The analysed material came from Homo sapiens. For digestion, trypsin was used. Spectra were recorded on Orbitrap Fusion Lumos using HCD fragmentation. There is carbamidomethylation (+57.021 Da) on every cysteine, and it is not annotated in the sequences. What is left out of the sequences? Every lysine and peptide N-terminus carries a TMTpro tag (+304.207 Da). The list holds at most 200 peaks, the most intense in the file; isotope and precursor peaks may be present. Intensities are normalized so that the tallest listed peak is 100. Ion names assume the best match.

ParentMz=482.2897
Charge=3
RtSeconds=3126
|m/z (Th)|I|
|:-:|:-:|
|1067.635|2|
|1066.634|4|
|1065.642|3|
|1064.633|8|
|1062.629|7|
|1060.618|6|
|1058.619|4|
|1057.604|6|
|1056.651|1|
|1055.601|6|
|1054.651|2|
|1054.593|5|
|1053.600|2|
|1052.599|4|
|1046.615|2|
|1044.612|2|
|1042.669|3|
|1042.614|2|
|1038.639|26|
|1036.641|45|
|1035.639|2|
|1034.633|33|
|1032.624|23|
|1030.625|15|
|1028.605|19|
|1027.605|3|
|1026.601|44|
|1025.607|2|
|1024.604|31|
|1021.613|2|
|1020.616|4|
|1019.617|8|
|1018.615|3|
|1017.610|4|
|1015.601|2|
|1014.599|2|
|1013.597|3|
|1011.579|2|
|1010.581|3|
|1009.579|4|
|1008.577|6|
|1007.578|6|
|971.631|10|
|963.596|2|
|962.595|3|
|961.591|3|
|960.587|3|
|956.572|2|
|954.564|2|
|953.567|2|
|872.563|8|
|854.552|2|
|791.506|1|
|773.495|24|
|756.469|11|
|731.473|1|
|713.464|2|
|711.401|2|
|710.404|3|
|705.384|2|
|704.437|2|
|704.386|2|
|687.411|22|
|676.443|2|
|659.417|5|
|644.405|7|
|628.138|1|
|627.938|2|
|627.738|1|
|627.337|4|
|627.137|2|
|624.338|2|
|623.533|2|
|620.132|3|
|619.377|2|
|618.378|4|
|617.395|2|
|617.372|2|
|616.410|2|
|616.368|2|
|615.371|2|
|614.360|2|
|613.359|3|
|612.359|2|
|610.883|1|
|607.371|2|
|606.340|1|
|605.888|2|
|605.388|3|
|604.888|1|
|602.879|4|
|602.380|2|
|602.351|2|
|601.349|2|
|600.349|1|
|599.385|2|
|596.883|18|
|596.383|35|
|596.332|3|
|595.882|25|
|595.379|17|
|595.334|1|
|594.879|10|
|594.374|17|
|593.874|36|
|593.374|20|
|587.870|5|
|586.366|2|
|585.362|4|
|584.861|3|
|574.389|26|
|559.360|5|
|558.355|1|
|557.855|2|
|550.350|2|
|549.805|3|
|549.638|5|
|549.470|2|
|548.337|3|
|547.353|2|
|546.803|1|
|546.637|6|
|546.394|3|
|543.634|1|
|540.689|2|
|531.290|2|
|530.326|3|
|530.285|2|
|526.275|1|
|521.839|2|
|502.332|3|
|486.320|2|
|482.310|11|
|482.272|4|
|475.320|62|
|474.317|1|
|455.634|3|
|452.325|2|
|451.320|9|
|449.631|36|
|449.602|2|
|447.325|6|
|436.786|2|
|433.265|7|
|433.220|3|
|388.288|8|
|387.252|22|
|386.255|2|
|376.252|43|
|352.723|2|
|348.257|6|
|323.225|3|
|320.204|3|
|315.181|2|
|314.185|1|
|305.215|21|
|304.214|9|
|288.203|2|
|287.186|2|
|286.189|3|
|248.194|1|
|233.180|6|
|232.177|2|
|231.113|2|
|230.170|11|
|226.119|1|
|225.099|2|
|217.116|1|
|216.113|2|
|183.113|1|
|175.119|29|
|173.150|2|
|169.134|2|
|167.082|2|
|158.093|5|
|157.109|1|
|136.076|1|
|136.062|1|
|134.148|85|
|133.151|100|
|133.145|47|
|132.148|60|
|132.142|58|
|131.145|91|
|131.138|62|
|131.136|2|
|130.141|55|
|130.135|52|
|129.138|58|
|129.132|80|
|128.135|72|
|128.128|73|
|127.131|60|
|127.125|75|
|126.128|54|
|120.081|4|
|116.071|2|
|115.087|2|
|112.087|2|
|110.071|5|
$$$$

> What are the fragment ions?
133.151 reporter; 131.145 reporter; 134.148 reporter; 129.132 reporter; 127.125 reporter; 128.128 reporter; 128.135 reporter; 131.138 reporter; 475.320 b2; 127.131 reporter; 132.148 reporter; 129.138 reporter; 132.142 reporter; 130.141 reporter; 126.128 reporter; 130.135 reporter; 133.145 reporter; 376.252 b1; 449.631 precursor-H3PO4^3; 175.119 y1; 574.389 b3; 773.495 y4-H3PO4; 387.252 y4-H3PO4^2; 305.215 intact tag; 971.631 y6-H3PO4; 304.214 y2^2; 872.563 y5-H3PO4; 447.325 a2; 348.257 a1; 158.093 y1-NH3; 546.394 a3; 112.087 imm(R-NH3); 676.443 y3-H3PO4; 486.320 y6-H3PO4^2; 131.136 reporter; 436.786 y5-H3PO4^2; 157.109 y1-H2O

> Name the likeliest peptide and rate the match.
AVVPS(ph)KR, 0.99

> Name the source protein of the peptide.
Heterogeneous nuclear ribonucleoprotein C-like 1 (HNRNPCL1, O60812), residues 139 to 145 (other genes whose proteins hold it: 3).

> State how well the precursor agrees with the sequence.
+0.9 ppm, based on a calculated m/z of 482.2893.

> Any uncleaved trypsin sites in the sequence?
The enzyme failed to cut after K6, giving a count of 1.